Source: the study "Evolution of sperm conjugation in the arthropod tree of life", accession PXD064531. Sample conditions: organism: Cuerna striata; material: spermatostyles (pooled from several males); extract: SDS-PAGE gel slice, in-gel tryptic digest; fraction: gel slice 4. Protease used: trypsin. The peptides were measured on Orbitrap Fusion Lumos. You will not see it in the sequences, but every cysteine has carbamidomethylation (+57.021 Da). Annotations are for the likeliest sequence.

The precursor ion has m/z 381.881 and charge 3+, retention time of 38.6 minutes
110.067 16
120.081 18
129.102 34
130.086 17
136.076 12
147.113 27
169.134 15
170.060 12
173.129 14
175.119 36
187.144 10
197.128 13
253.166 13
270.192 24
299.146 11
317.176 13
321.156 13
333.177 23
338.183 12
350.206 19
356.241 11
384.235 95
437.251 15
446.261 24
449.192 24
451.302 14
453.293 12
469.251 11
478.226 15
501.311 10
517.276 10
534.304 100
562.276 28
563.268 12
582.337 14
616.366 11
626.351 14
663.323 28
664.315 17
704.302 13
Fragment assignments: 175.119: y1 +R, 338.183: y2 +Y, 437.251: y3 +V, 534.304: y4 +P, 270.192: b2 +IR, 384.235: b3 +N, 321.156: y2-17, 517.276: y4-17, 253.166: b2-17, 356.241: a3, 169.134: int. PV-28, 197.128: int. PV, 136.076: Imm-Y
Candidate: IRNPEPVYR (confidence 99%)
Modified residues: none | Formula: C51H82N16O14 | Calculated mass: 1142.6196 Da | Explained intensity: 44% | Bond coverage: 6 of 8 | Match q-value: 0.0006 | Precursor neutral mass: 1142.621 Da